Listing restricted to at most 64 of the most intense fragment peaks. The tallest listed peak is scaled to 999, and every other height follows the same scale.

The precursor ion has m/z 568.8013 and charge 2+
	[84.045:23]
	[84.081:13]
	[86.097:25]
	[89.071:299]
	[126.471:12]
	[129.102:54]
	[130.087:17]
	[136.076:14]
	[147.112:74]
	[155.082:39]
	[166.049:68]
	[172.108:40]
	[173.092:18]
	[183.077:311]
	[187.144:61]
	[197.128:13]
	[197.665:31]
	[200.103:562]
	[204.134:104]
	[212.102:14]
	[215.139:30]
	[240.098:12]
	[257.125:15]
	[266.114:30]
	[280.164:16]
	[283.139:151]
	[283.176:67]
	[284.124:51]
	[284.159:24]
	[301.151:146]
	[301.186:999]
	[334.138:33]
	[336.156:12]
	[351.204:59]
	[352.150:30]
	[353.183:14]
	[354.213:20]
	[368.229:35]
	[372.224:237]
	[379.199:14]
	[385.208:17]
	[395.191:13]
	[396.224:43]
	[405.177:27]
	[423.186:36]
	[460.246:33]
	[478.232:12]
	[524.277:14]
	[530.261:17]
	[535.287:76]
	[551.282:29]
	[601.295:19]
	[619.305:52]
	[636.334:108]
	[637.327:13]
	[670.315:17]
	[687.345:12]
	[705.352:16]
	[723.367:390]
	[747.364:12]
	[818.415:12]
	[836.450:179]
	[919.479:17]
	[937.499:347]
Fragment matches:
y1+: 147.112
y2+: 204.134
y3+: 301.186
y4+: 372.224
y5+: 535.287
y6+: 636.334
y7+: 723.367
y8+: 836.450
y9+: 937.499
b2+: 200.103
b3+: 301.151
y1-H2O+: 129.102
y1-NH3+: 130.087
y3-H2O+: 283.176
y3-NH3+: 284.159
y4-H2O+: 354.213
y6-NH3+: 619.305
y7-H2O+: 705.352
y7-H2O++: 353.183
y9-H2O+: 919.479
y9-H2O++: 460.246
y10-H2O++: 524.277
b2-NH3+: 183.077
b3-H2O+: 283.139
b3-NH3+: 284.124
b4-H2O+: 396.224
b7-H2O+: 747.364
a2+: 172.108
internal PG: 155.082
internal TL-CO: 187.144
internal TL-H2O: 197.128
internal TL: 215.139
internal STY-H2O: 334.138
internal TYA: 336.156
internal STY: 352.150
internal STYA: 423.186
imm. Q-NH3: 84.045
imm. K-NH3: 84.081
imm. L/I: 86.097
imm. Y: 136.076
Top candidate: AQTLSTYAPGK (prob. 0.99)
Elemental formula: C50H81N13O17 | Calculated mass: 1135.5873 Da | Error: +0.6 ppm | Explained intensity: 85% | From protein: 6-phosphogluconolactonase (SMACR_07732, A0A8S8ZMK4) | Observed mass: 1135.588 Da | Residues the ladder does not order: A1-Q2

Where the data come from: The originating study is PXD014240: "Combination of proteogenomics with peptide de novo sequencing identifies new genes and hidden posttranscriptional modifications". Derived from Sordaria macrospora. Conditions of this sample: strain: R19027 (wild type); genotype: wild type; genome: PRJNA391581; material: mycelium; time: 7 days; medium: BMM liquid medium; method: trypsin digestion, pH 8. The digest was prepared with trypsin.